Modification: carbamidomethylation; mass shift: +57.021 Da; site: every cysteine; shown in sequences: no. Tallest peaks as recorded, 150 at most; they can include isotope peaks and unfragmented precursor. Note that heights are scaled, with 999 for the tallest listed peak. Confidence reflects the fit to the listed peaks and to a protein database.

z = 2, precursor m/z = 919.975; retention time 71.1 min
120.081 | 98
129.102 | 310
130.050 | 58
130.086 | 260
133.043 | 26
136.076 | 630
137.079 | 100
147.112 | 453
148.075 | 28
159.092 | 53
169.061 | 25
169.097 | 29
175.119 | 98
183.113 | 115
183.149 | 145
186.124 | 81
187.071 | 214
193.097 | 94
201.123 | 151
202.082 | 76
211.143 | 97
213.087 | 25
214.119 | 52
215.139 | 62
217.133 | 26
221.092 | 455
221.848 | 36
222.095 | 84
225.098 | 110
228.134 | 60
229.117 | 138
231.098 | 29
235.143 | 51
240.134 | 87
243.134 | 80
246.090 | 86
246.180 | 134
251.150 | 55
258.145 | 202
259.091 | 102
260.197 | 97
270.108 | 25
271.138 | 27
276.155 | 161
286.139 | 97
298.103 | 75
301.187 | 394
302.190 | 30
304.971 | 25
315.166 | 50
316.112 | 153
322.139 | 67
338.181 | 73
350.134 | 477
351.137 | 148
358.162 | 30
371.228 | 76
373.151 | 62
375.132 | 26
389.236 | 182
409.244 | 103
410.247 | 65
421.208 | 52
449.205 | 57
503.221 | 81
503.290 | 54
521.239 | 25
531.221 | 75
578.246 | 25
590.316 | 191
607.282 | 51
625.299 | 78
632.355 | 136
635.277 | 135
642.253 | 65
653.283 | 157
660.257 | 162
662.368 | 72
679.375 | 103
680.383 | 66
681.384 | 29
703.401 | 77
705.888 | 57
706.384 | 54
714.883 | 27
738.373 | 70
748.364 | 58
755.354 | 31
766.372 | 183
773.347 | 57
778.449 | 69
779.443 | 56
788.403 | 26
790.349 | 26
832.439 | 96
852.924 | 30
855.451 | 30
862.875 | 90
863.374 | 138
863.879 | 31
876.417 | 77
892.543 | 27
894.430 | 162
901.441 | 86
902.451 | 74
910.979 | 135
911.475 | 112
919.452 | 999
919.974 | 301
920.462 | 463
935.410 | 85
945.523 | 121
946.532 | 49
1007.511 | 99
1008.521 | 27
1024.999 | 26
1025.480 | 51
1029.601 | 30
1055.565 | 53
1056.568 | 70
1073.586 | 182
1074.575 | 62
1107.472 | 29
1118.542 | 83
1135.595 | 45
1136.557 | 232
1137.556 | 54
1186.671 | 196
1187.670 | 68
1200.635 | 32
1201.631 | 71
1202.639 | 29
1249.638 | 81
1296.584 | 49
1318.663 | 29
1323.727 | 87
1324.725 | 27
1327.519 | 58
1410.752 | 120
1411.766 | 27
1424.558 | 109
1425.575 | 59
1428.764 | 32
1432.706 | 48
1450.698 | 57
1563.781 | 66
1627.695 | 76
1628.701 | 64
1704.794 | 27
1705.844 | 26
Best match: EGEISHLQLEISNLEK (confident, 99%)
Share of listed intensity explained: 44%
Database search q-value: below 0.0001
From protein: TATA element modulatory factor (Tmf1, B9EKI3)
Residues: 995-1010
Protein's organism: Mus musculus
Observed mass: 1837.935 Da
Order not shown by the fragments: none
What each peak is: y1-H2O (129.102), y1-NH3 (130.086), y1 (147.112), b2-H2O (169.061), internal-IS-H2O (183.113), b2 (187.071), internal-IS (201.123), internal-SN (202.082), internal-EI-CO (215.139), internal-SH (225.098), internal-NL (228.134), internal-EI (243.134), internal-HL (251.150), y2-H2O (258.145), y2 (276.155), b3-H2O (298.103), internal-ISN (315.166), b3 (316.112), internal-ISH (338.181), y3-H2O (371.228), y3 (389.236), y4 (503.290), y5 (590.316), b6-H2O (635.277), b6 (653.283), y11²⁺ (662.368), y6 (703.401), y12²⁺ (705.888), y12²⁺ 13C (706.384), a7 (738.373), b7-H2O (748.364), b7 (766.372), y7 (832.439), y15²⁺ (855.451), b8-H2O (876.417), b8 (894.430), parent-H2O²⁺ (910.979), parent-H2O²⁺ 13C (911.475), parent²⁺ (919.974), y8 (945.523), y8 13C (946.532), b9 (1007.511), b9 13C (1008.521), y9-H2O (1055.565), y9-NH3 (1056.568), y9 (1073.586), b10-H2O (1118.542), b10 (1136.557), b10 13C (1137.556), y10 (1186.671), y10 13C (1187.670), b11 (1249.638), b12-H2O (1318.663), y11 (1323.727), y11 13C (1324.725), y12 (1410.752), y12 13C (1411.766), b13-H2O (1432.706), b13 (1450.698), b14 (1563.781)

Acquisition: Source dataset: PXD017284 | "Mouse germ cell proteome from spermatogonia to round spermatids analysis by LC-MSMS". This sample is of Mus musculus origin. Sample conditions: material: male germ cells; time: round spermatids; fraction: fraction 1. The digest was prepared with trypsin. Acquisition: HCD on Q Exactive HF.